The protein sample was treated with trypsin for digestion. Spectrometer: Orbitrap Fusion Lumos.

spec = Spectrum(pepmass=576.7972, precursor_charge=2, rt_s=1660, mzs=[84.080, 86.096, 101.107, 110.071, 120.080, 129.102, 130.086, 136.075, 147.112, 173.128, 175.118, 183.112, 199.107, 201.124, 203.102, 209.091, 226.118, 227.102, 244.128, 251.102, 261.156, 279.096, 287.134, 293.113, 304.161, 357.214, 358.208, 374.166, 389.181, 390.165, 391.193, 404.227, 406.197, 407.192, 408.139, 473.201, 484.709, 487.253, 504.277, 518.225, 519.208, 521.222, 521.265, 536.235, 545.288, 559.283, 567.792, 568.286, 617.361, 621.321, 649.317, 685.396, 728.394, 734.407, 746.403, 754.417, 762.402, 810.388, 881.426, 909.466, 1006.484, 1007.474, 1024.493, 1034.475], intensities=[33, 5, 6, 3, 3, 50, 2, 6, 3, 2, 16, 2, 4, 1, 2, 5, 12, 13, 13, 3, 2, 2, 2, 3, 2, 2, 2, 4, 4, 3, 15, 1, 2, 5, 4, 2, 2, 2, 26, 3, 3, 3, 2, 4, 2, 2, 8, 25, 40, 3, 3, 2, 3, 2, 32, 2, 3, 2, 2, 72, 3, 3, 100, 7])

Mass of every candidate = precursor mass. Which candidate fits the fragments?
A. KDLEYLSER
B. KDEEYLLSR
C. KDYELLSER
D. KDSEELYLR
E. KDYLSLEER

KDYELLSER, candidate C. Matching the b and y ions to the spectrum gives 10 for A, 4 for B, 13 for C, 4 for D and 7 for E.

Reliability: 0.99
Peak annotations: 84.08 (imm. K-NH3), 86.10 (imm. L/I), 101.11 (a1), 136.08 (imm. Y), 173.13 (internal-LS-CO), 175.12 (y1), 183.11 (internal-LS-H2O), 201.12 (internal-LS), 226.12 (b2-H2O), 227.10 (b2-NH3), 244.13 (b2), 251.10 (internal-DY-CO), 279.10 (internal-DY), 287.13 (y2-NH3), 293.11 (internal-YE), 304.16 (y2), 374.17 (y3-NH3), 389.18 (b3-H2O), 390.17 (b3-NH3), 391.19 (y3), 406.20 (internal-YEL), 407.19 (b3), 408.14 (internal-DYE), 487.25 (y4-NH3), 504.28 (y4), 518.23 (b4-H2O), 519.21 (b4-NH3), 521.22 (internal-DYEL), 536.24 (b4), 567.79 (p-H2O++), 568.29 (p-NH3++), 617.36 (y5), 621.32 (a5), 649.32 (b5), 728.39 (y6-H2O), 734.41 (a6), 746.40 (y6), 762.40 (b6), 909.47 (y7), 1006.48 (y8-H2O), 1007.47 (y8-NH3), 1024.49 (y8)